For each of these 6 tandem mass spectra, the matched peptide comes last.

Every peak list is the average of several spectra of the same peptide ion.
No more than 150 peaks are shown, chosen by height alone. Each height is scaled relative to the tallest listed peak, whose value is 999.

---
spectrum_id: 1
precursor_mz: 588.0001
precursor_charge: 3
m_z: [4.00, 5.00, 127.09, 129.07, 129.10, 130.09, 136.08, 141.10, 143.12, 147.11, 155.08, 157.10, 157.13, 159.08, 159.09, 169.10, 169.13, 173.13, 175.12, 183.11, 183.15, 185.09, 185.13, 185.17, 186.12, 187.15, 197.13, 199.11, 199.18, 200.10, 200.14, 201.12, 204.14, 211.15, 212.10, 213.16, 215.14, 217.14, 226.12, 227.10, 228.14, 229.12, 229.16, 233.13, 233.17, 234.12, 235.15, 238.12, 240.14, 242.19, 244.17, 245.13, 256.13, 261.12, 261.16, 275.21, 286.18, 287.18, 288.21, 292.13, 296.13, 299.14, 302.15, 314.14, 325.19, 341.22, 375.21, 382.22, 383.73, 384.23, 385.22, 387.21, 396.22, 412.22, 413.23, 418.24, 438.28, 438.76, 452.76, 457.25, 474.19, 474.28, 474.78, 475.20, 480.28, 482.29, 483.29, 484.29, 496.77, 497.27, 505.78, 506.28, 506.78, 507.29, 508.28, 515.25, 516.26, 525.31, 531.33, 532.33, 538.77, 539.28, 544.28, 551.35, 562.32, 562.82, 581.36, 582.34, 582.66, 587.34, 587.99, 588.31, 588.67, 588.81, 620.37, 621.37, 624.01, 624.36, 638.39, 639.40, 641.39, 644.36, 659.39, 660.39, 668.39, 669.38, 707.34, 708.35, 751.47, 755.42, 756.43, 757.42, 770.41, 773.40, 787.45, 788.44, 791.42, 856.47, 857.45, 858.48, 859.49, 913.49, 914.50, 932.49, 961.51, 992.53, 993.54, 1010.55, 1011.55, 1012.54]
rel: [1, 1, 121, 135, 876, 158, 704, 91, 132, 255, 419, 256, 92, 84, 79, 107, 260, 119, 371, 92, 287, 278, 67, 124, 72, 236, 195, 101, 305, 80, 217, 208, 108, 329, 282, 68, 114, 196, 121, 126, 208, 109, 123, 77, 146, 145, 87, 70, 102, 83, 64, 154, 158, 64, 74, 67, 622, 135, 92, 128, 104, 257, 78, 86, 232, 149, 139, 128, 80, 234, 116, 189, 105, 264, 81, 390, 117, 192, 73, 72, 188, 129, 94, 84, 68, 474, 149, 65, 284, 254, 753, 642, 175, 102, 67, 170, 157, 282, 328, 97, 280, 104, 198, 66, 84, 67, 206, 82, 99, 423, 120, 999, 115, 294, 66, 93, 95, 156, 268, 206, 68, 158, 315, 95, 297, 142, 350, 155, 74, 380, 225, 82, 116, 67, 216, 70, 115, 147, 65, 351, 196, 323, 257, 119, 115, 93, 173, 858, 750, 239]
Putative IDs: {"SPN[Deamidated]ILLIPGTSSVGHLR": "high"}
Mods: deamidation on N3
Calculated monoisotopic mass: 1760.9785 Da
Fragment matches: 157.10 a2 | 175.12 y1 | 185.09 b2 | 233.13 y4-NH3^2 | 238.12 int PGT-H2O | 256.13 int PGT | 288.21 y2 | 457.25 y9^2 | 482.29 y4 | 483.29 y4 isotope | 484.29 y4 2nd isotope | 496.77 y10-H2O^2 | 497.27 y10-NH3^2 | 505.78 y10^2 | 506.28 y10^2 isotope | 506.78 y10^2 2nd isotope | 562.32 y11^2 | 562.82 y11^2 isotope | 581.36 y5 | 621.37 b6-H2O | 668.39 y6 | 669.38 y6 isotope | 755.42 y7 | 756.43 y7 isotope | 757.42 y7 2nd isotope | 856.47 y8 | 913.49 y9 | 914.50 y9 isotope | 992.53 y10-H2O | 1010.55 y10 | 1011.55 y10 isotope | 1012.54 y10 2nd isotope

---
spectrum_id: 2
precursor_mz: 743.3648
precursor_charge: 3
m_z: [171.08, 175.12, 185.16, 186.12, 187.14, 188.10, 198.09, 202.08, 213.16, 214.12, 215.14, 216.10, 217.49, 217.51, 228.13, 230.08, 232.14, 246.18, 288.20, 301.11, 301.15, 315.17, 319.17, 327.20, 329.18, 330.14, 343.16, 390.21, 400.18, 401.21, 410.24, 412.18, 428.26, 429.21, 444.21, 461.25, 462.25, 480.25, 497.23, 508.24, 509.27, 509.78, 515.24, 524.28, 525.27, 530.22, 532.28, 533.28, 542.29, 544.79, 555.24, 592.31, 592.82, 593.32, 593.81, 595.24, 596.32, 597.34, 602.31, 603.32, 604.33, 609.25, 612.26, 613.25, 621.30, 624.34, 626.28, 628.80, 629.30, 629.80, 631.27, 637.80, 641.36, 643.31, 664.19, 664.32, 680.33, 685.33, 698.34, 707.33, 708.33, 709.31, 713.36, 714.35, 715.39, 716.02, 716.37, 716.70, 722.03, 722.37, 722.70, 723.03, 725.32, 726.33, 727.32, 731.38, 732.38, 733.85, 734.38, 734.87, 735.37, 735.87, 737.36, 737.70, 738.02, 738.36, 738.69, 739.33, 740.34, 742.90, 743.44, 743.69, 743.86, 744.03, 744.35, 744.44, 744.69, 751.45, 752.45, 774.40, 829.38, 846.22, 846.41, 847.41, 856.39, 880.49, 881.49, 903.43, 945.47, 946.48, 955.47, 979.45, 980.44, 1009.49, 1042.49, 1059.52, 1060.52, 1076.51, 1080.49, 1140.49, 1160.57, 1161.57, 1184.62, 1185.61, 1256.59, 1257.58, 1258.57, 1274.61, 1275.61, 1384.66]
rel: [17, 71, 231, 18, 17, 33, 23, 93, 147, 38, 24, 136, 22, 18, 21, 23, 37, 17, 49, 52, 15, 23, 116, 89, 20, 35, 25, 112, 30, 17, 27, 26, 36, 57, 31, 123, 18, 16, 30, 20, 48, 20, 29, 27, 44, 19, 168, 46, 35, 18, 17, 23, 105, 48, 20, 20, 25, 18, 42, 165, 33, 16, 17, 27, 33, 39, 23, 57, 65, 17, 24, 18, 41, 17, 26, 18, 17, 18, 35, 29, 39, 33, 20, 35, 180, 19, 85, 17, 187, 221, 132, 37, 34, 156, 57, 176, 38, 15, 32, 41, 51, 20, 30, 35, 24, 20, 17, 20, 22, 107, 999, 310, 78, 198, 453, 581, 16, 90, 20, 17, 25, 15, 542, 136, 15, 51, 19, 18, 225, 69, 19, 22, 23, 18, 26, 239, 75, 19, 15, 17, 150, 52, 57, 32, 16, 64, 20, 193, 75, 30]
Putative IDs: {"RIPIVGDEHADM[Oxidation]EKGTGC[Carbamidomethyl]VK": "fairly high"}
Mods: oxidation on M12 and carbamidomethylation on C18
Calculated monoisotopic mass: 2227.0725 Da
Fragment matches: 175.12 b3-H2O^2 | 246.18 y2 | 509.27 b9^2 | 509.78 b9^2 isotope | 544.79 b10^2 | 593.81 b11-NH3^2 | 602.31 b11^2 | 621.30 y6 | 707.33 y13-CH4SO^2 | 722.03 p-CH4SO^3 | 722.37 p-CH4SO^3 isotope | 722.70 p-CH4SO^3 2nd isotope | 723.03 p-CH4SO^3 3rd isotope | 731.38 y7-H2O | 732.38 y7-H2O isotope | 737.36 p-H2O^3 | 737.70 p-H2O^3 isotope | 738.02 p-H2O^3 2nd isotope | 738.36 p-H2O^3 3rd isotope | 739.33 y13^2 | 740.34 b13^2 | 751.45 b7 | 752.45 b7 isotope | 880.49 b8 | 881.49 b8 isotope | 903.43 b17-NH3^2 | 1076.51 y10-CH4SO | 1140.49 y10 | 1185.61 b11-H2O

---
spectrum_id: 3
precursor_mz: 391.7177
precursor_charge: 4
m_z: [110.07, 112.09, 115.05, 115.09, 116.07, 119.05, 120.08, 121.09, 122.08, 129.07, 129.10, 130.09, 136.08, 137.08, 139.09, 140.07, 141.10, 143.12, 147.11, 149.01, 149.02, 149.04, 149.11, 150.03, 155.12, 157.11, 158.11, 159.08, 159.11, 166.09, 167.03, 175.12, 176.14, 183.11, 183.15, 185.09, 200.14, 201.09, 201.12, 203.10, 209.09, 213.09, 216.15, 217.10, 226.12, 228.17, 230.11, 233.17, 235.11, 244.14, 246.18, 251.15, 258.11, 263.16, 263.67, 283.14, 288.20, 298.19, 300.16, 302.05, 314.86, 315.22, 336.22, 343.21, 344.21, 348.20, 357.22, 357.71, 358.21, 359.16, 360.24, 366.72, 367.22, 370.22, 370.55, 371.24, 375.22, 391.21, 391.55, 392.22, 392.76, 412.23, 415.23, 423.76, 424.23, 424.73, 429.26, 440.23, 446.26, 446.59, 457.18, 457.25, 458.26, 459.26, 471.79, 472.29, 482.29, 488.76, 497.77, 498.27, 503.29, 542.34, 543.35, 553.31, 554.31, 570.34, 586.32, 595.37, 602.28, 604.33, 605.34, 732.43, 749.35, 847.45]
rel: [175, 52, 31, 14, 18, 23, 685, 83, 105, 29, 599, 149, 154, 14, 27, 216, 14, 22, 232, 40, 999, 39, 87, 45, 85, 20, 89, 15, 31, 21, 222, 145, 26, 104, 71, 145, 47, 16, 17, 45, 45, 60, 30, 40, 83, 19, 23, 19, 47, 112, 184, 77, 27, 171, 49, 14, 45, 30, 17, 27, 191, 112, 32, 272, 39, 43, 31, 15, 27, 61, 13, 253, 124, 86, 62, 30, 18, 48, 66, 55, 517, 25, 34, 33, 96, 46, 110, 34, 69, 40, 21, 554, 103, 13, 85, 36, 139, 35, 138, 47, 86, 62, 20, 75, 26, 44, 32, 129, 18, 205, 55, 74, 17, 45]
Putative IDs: {"RSVNIFDKTGAEVK": "high"}
Mods: none
Calculated monoisotopic mass: 1562.8417 Da
Fragment matches: 112.09 Imm-R-NH3 | 120.08 Imm-F | 121.09 Imm-F isotope | 129.10 y1-H2O | 130.09 y1-NH3 | 147.11 y1 | 216.15 a2 | 228.17 y2-H2O | 230.11 int TGA | 244.14 b2 | 246.18 y2 | 258.11 int GAE | 300.16 int AEV | 315.22 a3 | 343.21 b3 | 344.21 b3 isotope | 357.22 y3-H2O | 357.71 y7-H2O^2 | 358.21 int KTGA | 359.16 int TGAE | 366.72 y7^2 | 367.22 y7^2 isotope | 375.22 y3 | 415.23 y8-H2O^2 | 424.23 y8^2 | 424.73 y8^2 isotope | 429.26 a4 | 440.23 b12^3 | 457.25 b4 | 458.26 b4 isotope | 459.26 b4 2nd isotope | 488.76 y9-H2O^2 | 497.77 y9^2 | 498.27 y9^2 isotope | 503.29 y5 | 542.34 a5 | 543.35 a5 isotope | 553.31 b5-NH3 | 554.31 b5-NH3 isotope | 570.34 b5 | 586.32 y6-H2O | 604.33 y6 | 605.34 y6 isotope | 732.43 y7 | 847.45 y8

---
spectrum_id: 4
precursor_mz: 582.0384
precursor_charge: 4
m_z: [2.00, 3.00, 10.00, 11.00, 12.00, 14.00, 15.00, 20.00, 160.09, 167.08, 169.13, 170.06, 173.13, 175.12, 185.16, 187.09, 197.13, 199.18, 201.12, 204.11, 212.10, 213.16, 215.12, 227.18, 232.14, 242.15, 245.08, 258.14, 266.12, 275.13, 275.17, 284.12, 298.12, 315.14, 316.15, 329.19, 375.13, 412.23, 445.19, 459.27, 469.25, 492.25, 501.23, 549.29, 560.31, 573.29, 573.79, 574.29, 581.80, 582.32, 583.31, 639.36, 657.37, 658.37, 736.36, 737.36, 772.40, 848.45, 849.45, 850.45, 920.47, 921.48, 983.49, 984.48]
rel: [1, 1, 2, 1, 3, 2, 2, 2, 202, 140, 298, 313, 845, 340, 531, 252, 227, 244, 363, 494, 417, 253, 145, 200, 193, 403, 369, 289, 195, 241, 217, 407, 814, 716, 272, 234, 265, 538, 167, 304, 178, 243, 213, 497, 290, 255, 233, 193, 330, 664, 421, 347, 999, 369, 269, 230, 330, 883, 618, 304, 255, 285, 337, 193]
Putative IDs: {"SLDELQDGSQVAVPNDPTNLGR": "fairly high"}
Mods: none
Calculated monoisotopic mass: 2324.1244 Da
Fragment matches: 173.13 a2 | 175.12 y1 | 201.12 b2 | 215.12 y2-NH3 | 232.14 y2 | 329.19 y6^2 | 445.19 b4 | 459.27 y4 | 492.25 y9^2 | 560.31 y5 | 639.36 y6-H2O | 657.37 y6 | 658.37 y6 isotope | 983.49 y9 | 984.48 y9 isotope

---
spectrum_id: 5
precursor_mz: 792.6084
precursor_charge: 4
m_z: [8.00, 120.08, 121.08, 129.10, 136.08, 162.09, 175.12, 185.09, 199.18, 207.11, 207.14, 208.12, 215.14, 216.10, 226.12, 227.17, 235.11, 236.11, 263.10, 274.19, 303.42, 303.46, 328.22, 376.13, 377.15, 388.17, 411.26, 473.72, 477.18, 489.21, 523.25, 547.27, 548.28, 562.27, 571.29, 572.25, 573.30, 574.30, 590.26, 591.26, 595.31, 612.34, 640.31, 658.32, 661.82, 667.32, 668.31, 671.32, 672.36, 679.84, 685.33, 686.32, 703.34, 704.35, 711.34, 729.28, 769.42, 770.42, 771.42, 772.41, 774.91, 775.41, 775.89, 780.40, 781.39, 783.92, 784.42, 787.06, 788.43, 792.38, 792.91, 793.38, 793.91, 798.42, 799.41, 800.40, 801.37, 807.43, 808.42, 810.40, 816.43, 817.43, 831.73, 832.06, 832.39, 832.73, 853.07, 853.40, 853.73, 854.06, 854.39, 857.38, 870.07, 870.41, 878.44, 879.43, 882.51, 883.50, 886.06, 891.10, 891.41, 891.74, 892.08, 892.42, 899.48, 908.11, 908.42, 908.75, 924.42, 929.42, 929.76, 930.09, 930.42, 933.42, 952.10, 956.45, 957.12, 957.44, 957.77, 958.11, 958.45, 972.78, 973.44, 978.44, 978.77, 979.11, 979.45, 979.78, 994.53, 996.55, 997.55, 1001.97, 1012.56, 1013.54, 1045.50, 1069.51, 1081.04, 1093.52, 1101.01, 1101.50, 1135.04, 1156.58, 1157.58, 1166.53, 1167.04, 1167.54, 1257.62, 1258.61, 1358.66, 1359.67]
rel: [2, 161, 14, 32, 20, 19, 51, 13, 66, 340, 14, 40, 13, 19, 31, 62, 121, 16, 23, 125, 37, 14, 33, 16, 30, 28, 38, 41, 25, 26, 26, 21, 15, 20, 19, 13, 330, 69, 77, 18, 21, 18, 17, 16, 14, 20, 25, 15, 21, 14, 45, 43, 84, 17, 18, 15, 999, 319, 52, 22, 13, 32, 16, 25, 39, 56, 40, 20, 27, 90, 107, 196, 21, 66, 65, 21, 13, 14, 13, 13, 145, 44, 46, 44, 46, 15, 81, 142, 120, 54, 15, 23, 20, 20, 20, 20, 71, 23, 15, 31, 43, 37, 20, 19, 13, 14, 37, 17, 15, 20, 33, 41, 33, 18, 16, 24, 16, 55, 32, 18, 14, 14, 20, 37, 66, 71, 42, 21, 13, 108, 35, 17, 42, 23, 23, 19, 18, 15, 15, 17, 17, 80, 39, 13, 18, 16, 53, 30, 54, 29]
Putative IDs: {"SFFDNPQMALAKDNEQDM[Oxidation]IVKEM[Oxidation]YDR": "fairly high"}
Mods: oxidation on M18 and oxidation on M23
Calculated monoisotopic mass: 3166.4046 Da
Fragment matches: 120.08 Imm-F | 121.08 Imm-F isotope | 136.08 Imm-Y | 175.12 y1 | 207.11 a2 | 208.12 a2 isotope | 235.11 b2 | 236.11 b2 isotope | 377.15 int FDN | 667.32 b12-NH3^2 | 729.28 y5 | 793.38 y6-CH4SO | 853.07 y21^3 | 853.40 y21^3 isotope | 853.73 y21^3 2nd isotope | 854.06 y21^3 3rd isotope | 857.38 y6 | 891.10 y22^3 | 929.42 y23^3 | 929.76 y23^3 isotope | 930.09 y23^3 2nd isotope | 930.42 y23^3 3rd isotope | 956.45 y7 | 973.44 y15^2 | 978.44 y24^3 | 978.77 y24^3 isotope | 979.11 y24^3 2nd isotope | 979.45 y24^3 3rd isotope | 1069.51 y8 | 1101.01 y18^2 | 1101.50 y18^2 isotope | 1166.53 y19^2 | 1167.04 y19^2 isotope | 1167.54 y19^2 2nd isotope

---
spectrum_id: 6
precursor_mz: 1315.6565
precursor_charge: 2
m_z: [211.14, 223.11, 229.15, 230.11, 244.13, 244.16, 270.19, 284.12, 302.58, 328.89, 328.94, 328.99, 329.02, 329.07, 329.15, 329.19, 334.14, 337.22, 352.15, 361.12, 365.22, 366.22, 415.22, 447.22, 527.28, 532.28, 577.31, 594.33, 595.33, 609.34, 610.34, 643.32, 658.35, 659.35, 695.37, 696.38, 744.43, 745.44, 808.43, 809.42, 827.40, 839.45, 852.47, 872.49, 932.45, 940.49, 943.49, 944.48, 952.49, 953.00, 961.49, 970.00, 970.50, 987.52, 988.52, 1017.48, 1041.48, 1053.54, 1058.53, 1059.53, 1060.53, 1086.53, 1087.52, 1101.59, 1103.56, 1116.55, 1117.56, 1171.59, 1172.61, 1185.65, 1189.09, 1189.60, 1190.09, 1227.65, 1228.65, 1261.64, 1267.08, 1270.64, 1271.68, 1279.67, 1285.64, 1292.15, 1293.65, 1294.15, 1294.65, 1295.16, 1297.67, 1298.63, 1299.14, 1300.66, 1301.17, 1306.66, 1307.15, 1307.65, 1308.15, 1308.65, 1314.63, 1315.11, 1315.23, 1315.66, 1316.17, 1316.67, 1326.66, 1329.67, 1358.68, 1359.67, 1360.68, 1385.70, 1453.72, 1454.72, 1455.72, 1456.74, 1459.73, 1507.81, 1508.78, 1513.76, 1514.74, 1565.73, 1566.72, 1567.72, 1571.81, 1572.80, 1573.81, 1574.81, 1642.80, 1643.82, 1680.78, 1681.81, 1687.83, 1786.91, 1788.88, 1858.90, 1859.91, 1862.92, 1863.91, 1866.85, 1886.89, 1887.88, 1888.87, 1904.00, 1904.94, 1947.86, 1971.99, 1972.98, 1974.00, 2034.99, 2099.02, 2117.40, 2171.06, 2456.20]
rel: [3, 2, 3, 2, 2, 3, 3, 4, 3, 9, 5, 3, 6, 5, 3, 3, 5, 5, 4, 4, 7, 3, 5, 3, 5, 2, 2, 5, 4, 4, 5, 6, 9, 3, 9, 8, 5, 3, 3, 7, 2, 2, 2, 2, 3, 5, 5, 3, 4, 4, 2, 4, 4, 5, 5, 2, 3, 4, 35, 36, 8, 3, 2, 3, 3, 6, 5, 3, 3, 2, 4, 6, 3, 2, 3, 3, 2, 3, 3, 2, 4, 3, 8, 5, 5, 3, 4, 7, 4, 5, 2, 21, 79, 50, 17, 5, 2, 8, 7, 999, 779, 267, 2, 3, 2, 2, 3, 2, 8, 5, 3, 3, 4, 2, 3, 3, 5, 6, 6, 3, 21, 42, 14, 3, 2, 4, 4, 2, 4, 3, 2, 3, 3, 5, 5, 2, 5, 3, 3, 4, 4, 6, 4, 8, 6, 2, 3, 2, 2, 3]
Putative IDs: {"RLASTEWVDIVN[Deamidated]EENEVIAQASR": "high"}
Mods: deamidation on N12
Calculated monoisotopic mass: 2629.2984 Da
Fragment matches: 270.19 b2 | 532.28 y5 | 658.35 b6 | 659.35 b6 isotope | 744.43 y7 | 745.44 y7 isotope | 827.40 b7-NH3 | 943.49 b8 | 944.48 b8 isotope | 987.52 y9 | 988.52 y9 isotope | 1041.48 b9-NH3 | 1058.53 b9 | 1059.53 b9 isotope | 1060.53 b9 2nd isotope | 1116.55 y10 | 1117.56 y10 isotope | 1171.59 b10 | 1172.61 b10 isotope | 1228.65 b22^2 | 1270.64 b11 | 1306.66 p-H2O^2 | 1307.15 p-NH3^2 | 1307.65 p-NH3^2 isotope | 1308.15 p-NH3^2 2nd isotope | 1308.65 p-NH3^2 3rd isotope | 1315.66 p^2 | 1316.17 p^2 isotope | 1316.67 p^2 2nd isotope | 1360.68 y12 | 1385.70 b12 | 1459.73 y13 | 1514.74 b13 | 1572.80 y14 | 1573.81 y14 isotope | 1574.81 y14 2nd isotope | 1643.82 b14 | 1687.83 y15 | 1786.91 y16 | 1858.90 a16 | 1859.91 a16 isotope | 1886.89 b16 | 1887.88 b16 isotope | 1888.87 b16 2nd isotope | 1972.98 y17 | 1974.00 y17 isotope | 2099.02 b18 | 2456.20 b22

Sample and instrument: The specimen is from Escherichia coli. The spectra were recorded with HCD fragmentation.